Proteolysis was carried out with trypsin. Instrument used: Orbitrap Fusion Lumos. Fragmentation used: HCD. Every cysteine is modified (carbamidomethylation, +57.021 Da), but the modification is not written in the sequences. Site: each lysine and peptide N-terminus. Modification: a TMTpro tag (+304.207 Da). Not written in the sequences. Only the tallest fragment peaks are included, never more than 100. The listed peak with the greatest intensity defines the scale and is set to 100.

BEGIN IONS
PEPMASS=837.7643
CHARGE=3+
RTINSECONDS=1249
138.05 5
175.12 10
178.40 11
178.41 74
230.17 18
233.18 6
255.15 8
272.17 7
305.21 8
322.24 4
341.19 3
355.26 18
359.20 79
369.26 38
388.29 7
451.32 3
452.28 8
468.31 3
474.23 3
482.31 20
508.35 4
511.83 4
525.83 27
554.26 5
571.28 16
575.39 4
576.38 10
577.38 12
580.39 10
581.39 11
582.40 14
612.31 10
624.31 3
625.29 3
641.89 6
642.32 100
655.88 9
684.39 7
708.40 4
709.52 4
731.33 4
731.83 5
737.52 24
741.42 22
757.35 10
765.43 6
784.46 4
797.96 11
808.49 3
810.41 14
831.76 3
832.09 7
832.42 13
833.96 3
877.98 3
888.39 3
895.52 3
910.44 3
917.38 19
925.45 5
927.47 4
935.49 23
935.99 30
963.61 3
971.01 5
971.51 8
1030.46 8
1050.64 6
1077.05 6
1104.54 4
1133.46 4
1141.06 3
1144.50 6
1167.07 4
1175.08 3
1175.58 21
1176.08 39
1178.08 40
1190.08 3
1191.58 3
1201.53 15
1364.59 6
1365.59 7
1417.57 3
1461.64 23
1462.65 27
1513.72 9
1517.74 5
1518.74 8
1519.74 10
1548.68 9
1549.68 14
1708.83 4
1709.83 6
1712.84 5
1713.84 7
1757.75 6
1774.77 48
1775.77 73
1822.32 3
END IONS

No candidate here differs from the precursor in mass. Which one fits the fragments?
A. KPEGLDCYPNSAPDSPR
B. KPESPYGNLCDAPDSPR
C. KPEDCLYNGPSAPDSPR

B (KPESPYGNLCDAPDSPR).

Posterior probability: 0.99
Interpreted peaks: y1 at 175.12; y2-NH3 at 255.15; y2 at 272.17; tag ion at 305.21; y3-H2O at 341.19; y3 at 359.20; b1++ at 369.26; y4 at 474.23; b3++ at 482.31; b4++ at 525.83; y5-NH3 at 554.26; y5 at 571.28; y6-H2O at 624.31; y6-NH3 at 625.29; y6 at 642.32; b6++ at 655.88; b7++ at 684.39; a1 at 709.52; y13++ at 731.33; y13++ M+1 at 731.83; b1 at 737.52; b8++ at 741.42; y7 at 757.35; b9++ at 797.96; p-H2O+++ at 831.76; p-NH3+++ at 832.09; p-NH3+++ M+1 at 832.42; b10++ at 877.98; y8 at 917.38; b11++ at 935.49; b11++ M+1 at 935.99; b3 at 963.61; b12++ at 971.01; b12++ M+1 at 971.51; y9 at 1030.46; b4 at 1050.64; b14++ at 1077.05; y10 at 1144.50; y11 at 1201.53; y12 at 1364.59; y12 M+1 at 1365.59; y13 at 1461.64; y13 M+1 at 1462.65; y14 at 1548.68; y14 M+1 at 1549.68; y16-NH3 at 1757.75; y16 at 1774.77; y16 M+1 at 1775.77